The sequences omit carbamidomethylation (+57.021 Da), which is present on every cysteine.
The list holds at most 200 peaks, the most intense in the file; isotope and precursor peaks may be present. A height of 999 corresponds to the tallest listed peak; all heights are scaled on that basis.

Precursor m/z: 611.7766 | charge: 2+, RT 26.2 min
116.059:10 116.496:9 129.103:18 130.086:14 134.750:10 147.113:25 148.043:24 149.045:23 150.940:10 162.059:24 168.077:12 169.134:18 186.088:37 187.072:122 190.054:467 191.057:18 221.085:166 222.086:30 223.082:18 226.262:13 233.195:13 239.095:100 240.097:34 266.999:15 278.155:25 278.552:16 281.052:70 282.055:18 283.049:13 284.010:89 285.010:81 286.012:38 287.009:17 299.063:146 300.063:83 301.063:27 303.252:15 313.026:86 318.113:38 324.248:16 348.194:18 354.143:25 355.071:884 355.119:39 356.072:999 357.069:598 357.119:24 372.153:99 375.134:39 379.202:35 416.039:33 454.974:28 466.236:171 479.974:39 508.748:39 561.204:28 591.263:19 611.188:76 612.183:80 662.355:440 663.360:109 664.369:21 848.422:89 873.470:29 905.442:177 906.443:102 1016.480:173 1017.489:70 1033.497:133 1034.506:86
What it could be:
1. (+42.01)-M(+15.99)QGGEPVSTMK (99%)
Precursor mass error: +1.4 ppm
Share of listed intensity explained: 36%
Organism: Homo sapiens
Neutral mass: 1221.539 Da
Stretches of unproven order: G4-E5, P6-V7
Matched peaks: 147.113 y1; 278.155 y2; 379.202 y3; 466.236 y4; 662.355 y6; 848.422 y8; 905.442 y9; 1033.497 y10; 190.054 b1; 318.113 b2; 375.134 b3; 561.204 b5; 129.103 y1-H2O; 130.086 y1-NH3; 1016.480 y10-NH3; 162.059 a1; 372.153 int. QGGE; 191.057 b1 isotope; 663.360 y6 isotope; 664.369 y6 2nd isotope; 906.443 y9 isotope; 1017.489 y10-NH3 isotope; 1034.506 y10 isotope

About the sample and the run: The sample material stems from Homo sapiens. The digestion used trypsin. Fragmentation technique: HCD.